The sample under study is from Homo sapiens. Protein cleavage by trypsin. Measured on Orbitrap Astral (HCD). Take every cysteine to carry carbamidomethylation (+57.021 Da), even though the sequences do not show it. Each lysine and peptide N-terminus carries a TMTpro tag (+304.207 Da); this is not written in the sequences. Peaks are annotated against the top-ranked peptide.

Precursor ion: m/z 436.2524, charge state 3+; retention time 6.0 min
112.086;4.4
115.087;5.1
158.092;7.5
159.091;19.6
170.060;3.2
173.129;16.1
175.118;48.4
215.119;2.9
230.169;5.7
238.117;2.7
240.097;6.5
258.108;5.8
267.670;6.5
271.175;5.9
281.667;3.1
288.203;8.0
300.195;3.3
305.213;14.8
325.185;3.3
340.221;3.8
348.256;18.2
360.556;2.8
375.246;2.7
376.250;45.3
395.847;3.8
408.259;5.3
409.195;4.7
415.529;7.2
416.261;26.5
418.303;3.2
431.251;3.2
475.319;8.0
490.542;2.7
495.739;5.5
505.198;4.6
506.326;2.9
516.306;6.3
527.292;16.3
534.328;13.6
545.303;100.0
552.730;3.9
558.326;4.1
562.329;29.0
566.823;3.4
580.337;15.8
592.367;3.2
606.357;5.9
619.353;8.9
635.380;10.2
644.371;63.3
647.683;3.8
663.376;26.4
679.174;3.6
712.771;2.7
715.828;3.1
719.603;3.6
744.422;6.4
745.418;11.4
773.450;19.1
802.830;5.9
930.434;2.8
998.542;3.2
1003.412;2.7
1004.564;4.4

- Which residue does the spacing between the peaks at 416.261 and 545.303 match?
  A gap of 129.042 fits glutamate (E), residue mass 129.043.

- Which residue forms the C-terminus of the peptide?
  Arginine, i.e. R.

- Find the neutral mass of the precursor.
  Multiplying (m/z − 1.00728) by 3 gives a neutral mass of 1305.735 Da.

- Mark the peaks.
  y1 +R = 175.118, y2 +L = 288.203, y3 +Q = 416.261, y4 +E = 545.303, y5 +V = 644.371, y6 +T = 745.418, b1 +A = 376.250, b2 +W = 562.329, b3 +T = 663.376, y1-NH3 = 158.092, y2-NH3 = 271.175, y4-H2O = 527.292, a1 = 348.256, a3 = 635.380, int(EQ-H2O) = 240.097, int(EQ) = 258.108, immonium R-NH3 = 112.086, immonium W = 159.091, whole tag = 305.213

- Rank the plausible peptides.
  AWTVEQLR [0.99]

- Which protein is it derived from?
  Peptidyl-prolyl cis-trans isomerase FKBP3 (FKBP3, Q00688), residues 9 to 16.

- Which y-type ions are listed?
  y1, y2, y3, y4, y5 and y6.

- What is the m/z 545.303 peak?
  mz=545.303; ion=y4; description=the last 4 residues (EQLR), charge 1+

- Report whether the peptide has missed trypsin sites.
  No site was missed.